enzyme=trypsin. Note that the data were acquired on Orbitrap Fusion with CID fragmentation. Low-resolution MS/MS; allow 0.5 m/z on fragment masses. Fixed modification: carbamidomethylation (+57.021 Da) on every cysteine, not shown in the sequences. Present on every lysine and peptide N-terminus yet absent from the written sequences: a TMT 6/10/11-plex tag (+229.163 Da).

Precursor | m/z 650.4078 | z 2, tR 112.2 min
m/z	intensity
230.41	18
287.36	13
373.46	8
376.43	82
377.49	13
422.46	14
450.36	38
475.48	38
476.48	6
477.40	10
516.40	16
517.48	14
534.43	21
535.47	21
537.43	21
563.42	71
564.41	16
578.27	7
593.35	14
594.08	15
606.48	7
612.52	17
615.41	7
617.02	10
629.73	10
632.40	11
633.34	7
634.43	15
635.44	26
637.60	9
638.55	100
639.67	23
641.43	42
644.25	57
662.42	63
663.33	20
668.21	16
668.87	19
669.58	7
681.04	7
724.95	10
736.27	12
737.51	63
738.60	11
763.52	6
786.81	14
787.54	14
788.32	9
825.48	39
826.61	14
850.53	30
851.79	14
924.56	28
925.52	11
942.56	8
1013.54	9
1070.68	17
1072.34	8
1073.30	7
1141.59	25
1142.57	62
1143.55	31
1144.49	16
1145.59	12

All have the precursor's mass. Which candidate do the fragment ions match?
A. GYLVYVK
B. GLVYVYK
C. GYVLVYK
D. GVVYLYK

A = GYLVYVK. Matched b and y ions: 12 for A, 7 for B, 8 for C and 4 for D.

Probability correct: 0.99
Annotation: 287.36 (b1+) | 376.43 (y1+) | 377.49 (y1+ isotope) | 422.46 (a2+) | 450.36 (b2+) | 475.48 (y2+) | 476.48 (y2+ isotope) | 563.42 (b3+) | 564.41 (b3+ isotope) | 634.43 (a4+) | 638.55 (y3+) | 639.67 (y3+ isotope) | 641.43 (precursor-H2O++) | 662.42 (b4+) | 663.33 (b4+ isotope) | 737.51 (y4+) | 738.60 (y4+ isotope) | 825.48 (b5+) | 826.61 (b5+ isotope) | 850.53 (y5+) | 924.56 (b6+) | 925.52 (b6+ isotope) | 1013.54 (y6+)